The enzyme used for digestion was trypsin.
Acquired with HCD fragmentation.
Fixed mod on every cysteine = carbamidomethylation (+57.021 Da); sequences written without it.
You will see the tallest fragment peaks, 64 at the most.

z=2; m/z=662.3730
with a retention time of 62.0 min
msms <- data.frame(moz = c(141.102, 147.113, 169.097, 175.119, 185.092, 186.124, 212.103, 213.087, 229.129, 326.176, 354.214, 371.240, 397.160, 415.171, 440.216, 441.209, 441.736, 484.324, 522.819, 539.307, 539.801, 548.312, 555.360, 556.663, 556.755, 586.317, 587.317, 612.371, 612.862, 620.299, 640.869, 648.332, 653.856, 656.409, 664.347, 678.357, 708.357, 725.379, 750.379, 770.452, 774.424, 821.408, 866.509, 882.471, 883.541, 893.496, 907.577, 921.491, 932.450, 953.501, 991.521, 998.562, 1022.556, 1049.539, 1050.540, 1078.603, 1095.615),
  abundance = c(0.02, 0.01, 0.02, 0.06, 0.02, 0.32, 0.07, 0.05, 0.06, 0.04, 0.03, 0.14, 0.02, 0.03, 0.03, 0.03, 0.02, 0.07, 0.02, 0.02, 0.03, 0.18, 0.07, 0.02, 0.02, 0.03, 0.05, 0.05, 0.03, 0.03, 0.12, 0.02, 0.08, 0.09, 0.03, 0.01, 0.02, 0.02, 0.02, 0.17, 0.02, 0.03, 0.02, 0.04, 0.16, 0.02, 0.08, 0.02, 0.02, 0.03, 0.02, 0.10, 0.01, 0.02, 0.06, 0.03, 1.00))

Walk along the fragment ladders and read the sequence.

The uncharged mass of the precursor at m/z 662.3730 (2+) is 1322.731 Da.

y series read C-terminus first; origin at water plus a proton (19.018):
y1 175.119: +156.101 = R
y3 371.240: +196.121 = a mass that would fit P + V
y4 484.324: +113.084 = L/I
y5 555.360: +71.036 = A
y6 656.409: +101.049 = T
y7 770.452: +114.043 = N
y8 883.541: +113.089 = L/I
y9 998.562: +115.021 = D
y10 1095.615: +97.053 = P
Spacing between the final y ion and MH+: 228.12 = a mass that would fit D + L/I, or E + V

The b ions, taken from the N-terminus, build up from a proton (1.007):
b2 229.129: +228.122 = a mass that would fit D + L/I, or E + V
b4 441.209: +212.080 = a mass that would fit D + P
b? 953.501: +512.292 = a gap, left open
Gap between the last b ion and the whole peptide (MH+, less water): 352.23 = a gap, left open

Together the steps give <228.122>PDLNTAL<196.121>R, with each open stretch written as its mass. Read L as L or I.

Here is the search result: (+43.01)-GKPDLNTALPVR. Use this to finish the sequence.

- (+43.01)-GK: calculated 228.122, observed 228.122
- PV: calculated 196.121, observed 196.121
Peptide mass: 1322.731 Da (calculated).

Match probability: 99%
Ions assigned: {"1095.615": "y10", "548.312": "y10 2+", "770.452": "y7", "883.541": "y8", "371.240": "y3", "998.562": "y9", "656.409": "y6", "653.856": "prec-NH3 2+", "555.360": "y5", "212.103": "b2-NH3", "484.324": "y4", "175.119": "y1", "229.129": "b2", "213.087": "internal PD", "440.216": "internal PDLN", "354.214": "y3-NH3", "441.209": "b4", "539.801": "y10-NH3 2+", "953.501": "b9", "185.092": "internal PD-CO", "539.307": "y10-H2O 2+", "866.509": "y8-NH3"}